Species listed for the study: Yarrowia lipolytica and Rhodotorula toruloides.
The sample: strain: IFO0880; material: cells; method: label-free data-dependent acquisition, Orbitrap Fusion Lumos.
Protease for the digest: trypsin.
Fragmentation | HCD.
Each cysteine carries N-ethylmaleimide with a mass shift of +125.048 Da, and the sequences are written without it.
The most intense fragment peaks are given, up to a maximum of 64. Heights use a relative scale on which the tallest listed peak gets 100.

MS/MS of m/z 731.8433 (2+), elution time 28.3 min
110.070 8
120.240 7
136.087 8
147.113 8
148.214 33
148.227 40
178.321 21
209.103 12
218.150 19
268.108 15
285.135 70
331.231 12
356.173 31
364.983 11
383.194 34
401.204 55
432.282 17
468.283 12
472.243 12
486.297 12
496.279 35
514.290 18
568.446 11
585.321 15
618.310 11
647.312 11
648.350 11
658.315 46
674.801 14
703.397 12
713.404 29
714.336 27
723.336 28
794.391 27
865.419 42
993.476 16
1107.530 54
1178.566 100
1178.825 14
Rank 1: FHANQAFSQEAGR
ID confidence: 99%
PTMs: none
Mass error: -2.0 ppm
Annotated peaks:
y6: 647.312
y7: 794.391
y8: 865.419
y9: 993.476
y10: 1107.530
y11: 1178.566
y12(2+): 658.315
b2: 285.135
b3: 356.173
p-NH3(2+): 723.336
int. HA: 209.103
imm(H): 110.070